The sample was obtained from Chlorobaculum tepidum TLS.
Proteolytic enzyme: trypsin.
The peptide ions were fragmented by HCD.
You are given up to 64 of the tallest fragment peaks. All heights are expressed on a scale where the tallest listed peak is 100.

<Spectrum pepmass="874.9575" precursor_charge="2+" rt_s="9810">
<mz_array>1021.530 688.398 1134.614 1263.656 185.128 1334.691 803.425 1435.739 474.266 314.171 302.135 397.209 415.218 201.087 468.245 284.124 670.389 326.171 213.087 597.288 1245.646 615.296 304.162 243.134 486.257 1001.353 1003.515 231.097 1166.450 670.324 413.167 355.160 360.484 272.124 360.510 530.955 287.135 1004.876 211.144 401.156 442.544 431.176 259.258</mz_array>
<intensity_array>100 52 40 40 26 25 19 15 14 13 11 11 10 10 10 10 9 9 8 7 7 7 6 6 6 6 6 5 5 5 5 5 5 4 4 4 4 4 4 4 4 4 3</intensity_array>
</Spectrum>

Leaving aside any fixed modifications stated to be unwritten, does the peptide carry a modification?
The answer is no.

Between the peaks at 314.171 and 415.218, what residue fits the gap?
Observed 101.047, residue mass 101.048, matched to threonine (T).

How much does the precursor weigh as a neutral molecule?
M = (m/z − 1.00728) × 2 = 1747.900 Da.

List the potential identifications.
ALETAEIFADTLGIER 0.99

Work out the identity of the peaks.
{"185.128": "b2", "201.087": "int. AE", "213.087": "int. ET-H2O", "231.097": "int. ET", "243.134": "int. LE", "284.124": "int. ETA-H2O", "287.135": "y2-NH3", "302.135": "int. ETA", "304.162": "y2", "314.171": "b3", "397.209": "b4-H2O", "415.218": "b4", "431.176": "int. ETAE", "468.245": "b5-H2O", "474.266": "y4", "486.257": "b5", "597.288": "b6-H2O", "615.296": "b6", "670.389": "y6-H2O", "688.398": "y6", "803.425": "y7", "1003.515": "y9-H2O", "1021.530": "y9", "1134.614": "y10", "1245.646": "y11-H2O", "1263.656": "y11", "1334.691": "y12", "1435.739": "y13"}

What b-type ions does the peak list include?
b2, b3, b4, b5 and b6.

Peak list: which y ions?
y2, y4, y6, y7, y9, y10, y11, y12 and y13.